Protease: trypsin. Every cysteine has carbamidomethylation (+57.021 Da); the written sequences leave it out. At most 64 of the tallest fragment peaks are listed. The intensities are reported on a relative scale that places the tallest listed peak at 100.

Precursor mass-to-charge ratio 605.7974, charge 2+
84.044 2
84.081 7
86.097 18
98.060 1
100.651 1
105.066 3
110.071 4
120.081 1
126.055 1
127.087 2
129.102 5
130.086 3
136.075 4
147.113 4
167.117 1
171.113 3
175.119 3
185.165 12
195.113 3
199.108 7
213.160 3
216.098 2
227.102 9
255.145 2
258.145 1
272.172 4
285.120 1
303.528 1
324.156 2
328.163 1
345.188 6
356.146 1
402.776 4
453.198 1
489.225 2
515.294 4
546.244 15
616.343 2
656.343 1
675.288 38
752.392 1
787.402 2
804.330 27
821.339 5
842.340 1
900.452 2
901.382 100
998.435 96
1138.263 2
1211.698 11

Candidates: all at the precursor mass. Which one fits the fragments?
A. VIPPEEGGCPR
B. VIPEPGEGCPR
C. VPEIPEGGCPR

Result: A, VIPPEEGGCPR.

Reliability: almost certain, 99%
Peak identities:
* 901.382 = y8
* 998.435 = y9
* 675.288 = y6
* 804.330 = y7
* 86.097 = imm(L/I)
* 546.244 = y5
* 185.165 = a2
* 227.102 = int(PE)
* 199.108 = int(PE-CO)
* 272.172 = y2
* 195.113 = int(PP)
* 175.119 = y1
* 213.160 = b2
* 489.225 = y4
* 255.145 = y2-NH3
* 84.044 = imm(E-H2O)
* 324.156 = int(PPE)
* 356.146 = int(PEE)
* 453.198 = int(PPEE)
* 167.117 = int(PP-CO)